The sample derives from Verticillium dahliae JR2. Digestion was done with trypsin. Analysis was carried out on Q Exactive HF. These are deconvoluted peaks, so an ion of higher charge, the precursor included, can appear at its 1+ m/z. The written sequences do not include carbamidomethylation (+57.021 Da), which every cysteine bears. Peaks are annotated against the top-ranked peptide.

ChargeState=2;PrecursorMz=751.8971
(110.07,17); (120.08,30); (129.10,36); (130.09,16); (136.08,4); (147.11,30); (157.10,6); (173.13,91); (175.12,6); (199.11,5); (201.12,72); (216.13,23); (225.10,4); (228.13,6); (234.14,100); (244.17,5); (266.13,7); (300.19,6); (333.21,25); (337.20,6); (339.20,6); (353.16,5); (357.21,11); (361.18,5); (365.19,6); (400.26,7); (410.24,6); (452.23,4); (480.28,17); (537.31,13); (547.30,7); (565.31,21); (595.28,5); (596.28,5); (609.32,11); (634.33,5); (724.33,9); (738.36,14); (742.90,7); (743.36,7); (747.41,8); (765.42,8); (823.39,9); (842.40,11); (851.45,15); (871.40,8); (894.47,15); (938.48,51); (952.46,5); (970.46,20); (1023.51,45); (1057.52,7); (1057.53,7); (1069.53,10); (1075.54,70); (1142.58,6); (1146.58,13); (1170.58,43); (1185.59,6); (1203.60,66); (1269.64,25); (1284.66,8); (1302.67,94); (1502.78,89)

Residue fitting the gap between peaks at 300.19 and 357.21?
A difference of 57.02 is observed; it matches glycine (G), residue mass 57.02.

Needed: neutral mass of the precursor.
With 1.00728 as the proton mass, (m/z − 1.00728) × 2 = 1501.780 Da.

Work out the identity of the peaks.
147.11 (y1 +K), 234.14 (y2 +S), 333.21 (y3 +V), 480.28 (y4 +F), 609.32 (y5 +E), 738.36 (y6 +E), 851.45 (y7 +I), 938.48 (y8 +S), 1075.54 (y9 +H), 1146.58 (y10 +A), 1203.60 (y11 +G), 1302.67 (y12 +V), 201.12 (b2 +SI), 300.19 (b3 +V), 357.21 (b4 +G), 565.31 (b6 +AH), 765.42 (b8 +SI), 894.47 (b9 +E), 1023.51 (b10 +E), 1170.58 (b11 +F), 1269.64 (b12 +V), 129.10 (y1-H2O), 130.09 (y1-NH3), 216.13 (y2-H2O), 1057.53 (y9-H2O), 1185.59 (y11-H2O), 1284.66 (y12-H2O), 339.20 (b4-H2O), 410.24 (b5-H2O), 547.30 (b6-H2O), 634.33 (b7-H2O), 747.41 (b8-H2O), 173.13 (a2), 537.31 (a6), 1142.58 (a11), 742.90 (precursor-H2O++), 1502.78 (precursor), 157.10 (internal VG), 225.10 (internal HS), 228.13 (internal VGA), 266.13 (internal GAH), 353.16 (internal GAHS), 365.19 (internal VGAH), 110.07 (imm(H)), 120.08 (imm(F))

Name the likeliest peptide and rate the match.
- SIVGAHSIEEFVSK [0.99]